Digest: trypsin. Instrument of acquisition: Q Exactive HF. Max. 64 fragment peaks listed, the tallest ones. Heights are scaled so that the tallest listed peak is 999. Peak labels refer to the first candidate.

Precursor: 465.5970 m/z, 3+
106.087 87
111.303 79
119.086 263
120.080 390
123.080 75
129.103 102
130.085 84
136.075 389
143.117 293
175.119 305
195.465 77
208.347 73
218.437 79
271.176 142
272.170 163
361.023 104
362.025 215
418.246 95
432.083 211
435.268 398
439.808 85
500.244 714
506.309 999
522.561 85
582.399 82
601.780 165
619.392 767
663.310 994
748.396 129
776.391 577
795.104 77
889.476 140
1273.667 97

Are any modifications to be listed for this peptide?
No.

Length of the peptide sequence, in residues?
Number of residues: 11.

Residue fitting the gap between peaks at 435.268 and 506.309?
gap=71.041; residue=alanine (A); residue mass=71.037

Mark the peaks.
175.119 (y_1 +R), 435.268 (y_3 +FI), 506.309 (y_4 +A), 619.392 (y_5 +L), 500.244 (b_4), 663.310 (b_5 +Y), 776.391 (b_6 +L), 889.476 (b_7 +L), 271.176 (y_2-NH3), 418.246 (y_3-NH3), 748.396 (a_6), 120.080 (Imm-F), 136.075 (Imm-Y)

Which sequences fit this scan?
DRLDYLLAFIR
Match probability: 99%

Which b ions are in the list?
b4, b5, b6 and b7.

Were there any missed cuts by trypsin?
The chain stayed uncut after R2, which makes 1.

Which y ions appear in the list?
y1, y3, y4 and y5.